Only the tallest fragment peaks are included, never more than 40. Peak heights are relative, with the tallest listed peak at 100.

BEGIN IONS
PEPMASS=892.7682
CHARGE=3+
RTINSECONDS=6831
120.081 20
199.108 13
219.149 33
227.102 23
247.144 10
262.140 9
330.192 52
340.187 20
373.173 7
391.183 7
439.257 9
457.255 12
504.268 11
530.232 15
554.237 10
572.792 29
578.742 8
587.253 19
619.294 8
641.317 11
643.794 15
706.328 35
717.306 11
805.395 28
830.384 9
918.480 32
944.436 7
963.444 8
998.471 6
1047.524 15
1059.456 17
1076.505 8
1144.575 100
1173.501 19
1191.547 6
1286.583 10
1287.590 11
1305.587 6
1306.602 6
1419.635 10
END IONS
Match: VFPGDHFYLNDNLPELVSDIEDK [0.99]
PTMs: none; Formula: C122H178N28O40; Cleavages seen: 13 of 22; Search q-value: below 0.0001; Source protein: Thioesterase TesA (tesA, P9WQD5); Protein positions: 231-253; Protein's organism: Mycobacterium tuberculosis; Measured neutral mass: 2675.283 Da
Peaks accounted for: y_2 +DK = 262.140, y_3 +E = 391.183, y_4 +I = 504.268, y_5 +D = 619.294, y_6 +S = 706.328, y_7 +V = 805.395, y_8 +L = 918.480, y_9 +E = 1047.524, y_10 +P = 1144.575, y_10++ = 572.792, b_2 +VF = 247.144, b_8 = 963.444, b_11 +LND = 1305.587, b_12 +N = 1419.635, y_3-H2O = 373.173, b_11-H2O = 1287.590, a_2 = 219.149, internal PE-CO = 199.108, internal PE = 227.102, internal LPE = 340.187, internal PELV = 439.257, internal PGDHF = 554.237, internal PELVSD = 641.317, immonium F = 120.081

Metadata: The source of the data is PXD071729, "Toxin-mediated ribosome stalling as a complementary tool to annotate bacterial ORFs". Biological source: Mycobacterium tuberculosis H37Rv. Protease used: trypsin. Data acquired on Orbitrap Eclipse.